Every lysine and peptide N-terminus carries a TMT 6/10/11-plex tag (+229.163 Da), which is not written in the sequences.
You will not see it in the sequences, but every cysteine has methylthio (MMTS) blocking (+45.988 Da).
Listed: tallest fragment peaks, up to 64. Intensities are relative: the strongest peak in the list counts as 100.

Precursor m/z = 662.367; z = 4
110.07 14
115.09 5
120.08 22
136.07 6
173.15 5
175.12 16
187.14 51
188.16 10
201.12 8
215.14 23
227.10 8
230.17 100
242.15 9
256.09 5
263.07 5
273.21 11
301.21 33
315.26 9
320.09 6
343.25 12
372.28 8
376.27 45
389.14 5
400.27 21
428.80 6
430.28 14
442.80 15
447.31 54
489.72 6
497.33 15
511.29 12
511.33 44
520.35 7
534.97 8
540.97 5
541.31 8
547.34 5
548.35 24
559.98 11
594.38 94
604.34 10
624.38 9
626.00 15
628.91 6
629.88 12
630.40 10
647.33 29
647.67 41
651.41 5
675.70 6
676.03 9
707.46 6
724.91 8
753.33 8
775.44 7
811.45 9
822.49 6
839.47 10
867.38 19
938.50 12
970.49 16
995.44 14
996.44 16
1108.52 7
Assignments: 110.07 [immonium H]; 120.08 [immonium F]; 227.10 [internal PE]; 230.17 [tag ion]; 263.07 [internal M[Oxidation]D]; 315.26 [a1]; 320.09 [internal GM[Oxidation]D]; 343.25 [b1]; 376.27 [y1]; 430.28 [b2]; 442.80 [b4²⁺]; 447.31 [y2]; 511.33 [b5²⁺]; 540.97 [b11³⁺]; 541.31 [b11³⁺+i]; 559.98 [b12³⁺]; 594.38 [y3]; 624.38 [b7²⁺]; 647.33 [b14³⁺]; 647.67 [b14³⁺+i]; 707.46 [y4]; 724.91 [b9²⁺]; 775.44 [b10²⁺]; 822.49 [y5]; 839.47 [b12²⁺]; 970.49 [b14²⁺]
Possible peptides:
1. LSPKHPESNTAGM[Oxidation]DIFAK | firm, 99%
Mods: oxidation on M13
Molecular formula: C109[13C]12H195N26[15N]3O34S
Bonds covered: 14 of 17
Measured neutral mass: 2645.439 Da
Residues the ladder does not order: P3-K4, P6-E7, S8-N9

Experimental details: Species listed for the study: Mus musculus and Rattus norvegicus. The digesting enzyme was trypsin. Instrument: Q Exactive HF.